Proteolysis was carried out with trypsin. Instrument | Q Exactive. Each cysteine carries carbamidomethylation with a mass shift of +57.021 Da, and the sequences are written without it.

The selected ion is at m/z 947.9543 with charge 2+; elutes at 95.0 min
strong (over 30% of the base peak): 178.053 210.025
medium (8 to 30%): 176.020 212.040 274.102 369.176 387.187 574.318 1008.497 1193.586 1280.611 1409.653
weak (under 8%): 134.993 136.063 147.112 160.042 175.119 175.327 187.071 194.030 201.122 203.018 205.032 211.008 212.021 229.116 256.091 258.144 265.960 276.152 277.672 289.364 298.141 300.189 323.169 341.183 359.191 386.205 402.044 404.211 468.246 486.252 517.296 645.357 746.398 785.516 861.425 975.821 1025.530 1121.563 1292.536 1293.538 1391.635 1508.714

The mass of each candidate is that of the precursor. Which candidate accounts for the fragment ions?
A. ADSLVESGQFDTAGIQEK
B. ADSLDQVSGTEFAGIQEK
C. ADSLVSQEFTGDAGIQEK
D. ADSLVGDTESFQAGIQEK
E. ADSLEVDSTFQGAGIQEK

Candidate A, ADSLVESGQFDTAGIQEK. For the b and y ions, the match counts are 17 for A, 10 for B, 12 for C, 12 for D and 11 for E.

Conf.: very high, 99%
Peak assignments: y1 at 147.112; b2 at 187.071; internal SL at 201.122; internal VE at 229.116; b3-H2O at 256.091; y2-H2O at 258.144; b3 at 274.102; y2 at 276.152; internal SLV at 300.189; a4 at 359.191; b4-H2O at 369.176; y3-H2O at 386.205; b4 at 387.187; y3 at 404.211; b5-H2O at 468.246; b5 at 486.252; y4 at 517.296; y5 at 574.318; y6 at 645.357; y7 at 746.398; y8 at 861.425; y9 at 1008.497; y11 at 1193.586; y12 at 1280.611; y13-H2O at 1391.635; y13 at 1409.653; y14 at 1508.714